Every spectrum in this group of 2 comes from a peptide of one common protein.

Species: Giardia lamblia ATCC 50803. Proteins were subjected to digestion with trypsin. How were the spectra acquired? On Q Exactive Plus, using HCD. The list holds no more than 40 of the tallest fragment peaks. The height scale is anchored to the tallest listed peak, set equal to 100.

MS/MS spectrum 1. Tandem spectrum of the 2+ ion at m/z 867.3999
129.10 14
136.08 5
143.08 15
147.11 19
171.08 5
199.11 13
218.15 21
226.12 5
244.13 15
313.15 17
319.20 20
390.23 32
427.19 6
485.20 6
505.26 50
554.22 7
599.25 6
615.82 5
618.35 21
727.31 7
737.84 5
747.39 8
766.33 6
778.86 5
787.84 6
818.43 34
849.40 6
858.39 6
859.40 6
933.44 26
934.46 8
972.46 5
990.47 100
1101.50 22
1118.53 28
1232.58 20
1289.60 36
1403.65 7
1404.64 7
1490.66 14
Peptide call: AATSNGNQGDAEIDATAK
Certainty: 99%
Identified fragments: y1 +K = 147.11; y2 +A = 218.15; y3 +T = 319.20; y4 +A = 390.23; y5 +D = 505.26; y6 +I = 618.35; y7 +E = 747.39; y8 +A = 818.43; y9 +D = 933.44; y10 +G = 990.47; y11 +Q = 1118.53; y12 +N = 1232.58; y13 +G = 1289.60; y14 +N = 1403.65; y15 +S = 1490.66; b2 +AA = 143.08; b3 +T = 244.13; y1-H2O = 129.10; y10-H2O = 972.46; y11-NH3 = 1101.50; y16-NH3++ = 787.84; b3-H2O = 226.12; b4-H2O = 313.15; b5-H2O = 427.19; b6-NH3 = 485.20; b7-NH3 = 599.25; b8-NH3 = 727.31; p-H2O++ = 858.39

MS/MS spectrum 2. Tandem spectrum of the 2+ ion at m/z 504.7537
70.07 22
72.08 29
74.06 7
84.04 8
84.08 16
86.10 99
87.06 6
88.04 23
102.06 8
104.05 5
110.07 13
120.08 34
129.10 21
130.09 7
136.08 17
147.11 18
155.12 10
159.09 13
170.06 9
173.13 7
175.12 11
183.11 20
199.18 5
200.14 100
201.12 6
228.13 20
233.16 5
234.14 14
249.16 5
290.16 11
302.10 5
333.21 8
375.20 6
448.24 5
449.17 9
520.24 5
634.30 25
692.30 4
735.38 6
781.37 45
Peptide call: NLFGEDVSK
Certainty: 99%
Identified fragments: y1 +K = 147.11; y2 +S = 234.14; y3 +V = 333.21; y4 +D = 448.24; y6 +GE = 634.30; y7 +F = 781.37; b2 +NL = 228.13; b3 +F = 375.20; y1-H2O = 129.10; y1-NH3 = 130.09; a1 = 87.06; a2 = 200.14; internal-GED = 302.10; internal-FGED = 449.17; V immonium = 72.08; E-H2O immonium = 84.04; K-NH3 immonium = 84.08; L/I immonium = 86.10; D immonium = 88.04; E immonium = 102.06; F immonium = 120.08

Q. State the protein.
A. Sodium/potassium-transporting ATPase subunit alpha (GL50803_0096670, A8BV45, Giardia intestinalis).

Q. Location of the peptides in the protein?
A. NLFGEDVSK (640-648), AATSNGNQGDAEIDATAK (856-873).

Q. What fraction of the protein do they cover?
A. The peptides cover 27 of the 1335 residues, i.e. 2%.